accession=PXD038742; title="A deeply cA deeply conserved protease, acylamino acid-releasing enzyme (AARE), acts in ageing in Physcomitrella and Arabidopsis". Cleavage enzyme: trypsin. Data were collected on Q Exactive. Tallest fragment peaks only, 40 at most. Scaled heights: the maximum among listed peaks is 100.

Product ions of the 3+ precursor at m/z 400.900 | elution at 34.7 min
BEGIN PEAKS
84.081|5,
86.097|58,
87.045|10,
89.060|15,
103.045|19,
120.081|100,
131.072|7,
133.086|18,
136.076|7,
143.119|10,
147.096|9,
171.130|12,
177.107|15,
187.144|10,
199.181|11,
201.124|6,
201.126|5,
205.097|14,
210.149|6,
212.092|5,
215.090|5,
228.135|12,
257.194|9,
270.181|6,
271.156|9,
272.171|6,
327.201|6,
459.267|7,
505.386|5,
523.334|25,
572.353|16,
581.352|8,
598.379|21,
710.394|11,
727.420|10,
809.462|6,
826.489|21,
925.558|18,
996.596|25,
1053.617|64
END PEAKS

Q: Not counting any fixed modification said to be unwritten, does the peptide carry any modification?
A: None.

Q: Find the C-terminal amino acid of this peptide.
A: It is arginine (R).

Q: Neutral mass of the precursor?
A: (m/z − 1.00728) × 3 = 1199.678 Da.

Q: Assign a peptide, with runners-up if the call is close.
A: FGAVVEGLRPR
Confidence in the match: secure
Also possible: none in contention

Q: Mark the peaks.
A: L/I immonium (86.097), F immonium (120.081), b2 (205.097), int GAV (228.135), int AVV (270.181), y2 (272.171), int GAVV (327.201), y5-NH3 (581.352), y5 (598.379), y6-NH3 (710.394), y6 (727.420), y7-NH3 (809.462), y7 (826.489), y8 (925.558), y9 (996.596), y10 (1053.617)

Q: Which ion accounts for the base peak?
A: m/z 120.081 is assigned as F immonium, that is, the immonium ion of phenylalanine.

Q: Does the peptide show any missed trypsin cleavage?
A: It has none.

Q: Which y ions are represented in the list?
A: y2, y5, y6, y7, y8, y9 and y10.

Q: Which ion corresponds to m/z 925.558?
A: m/z 925.558 is identified as y8, representing the last 8 residues (VVEGLRPR), charge 1+.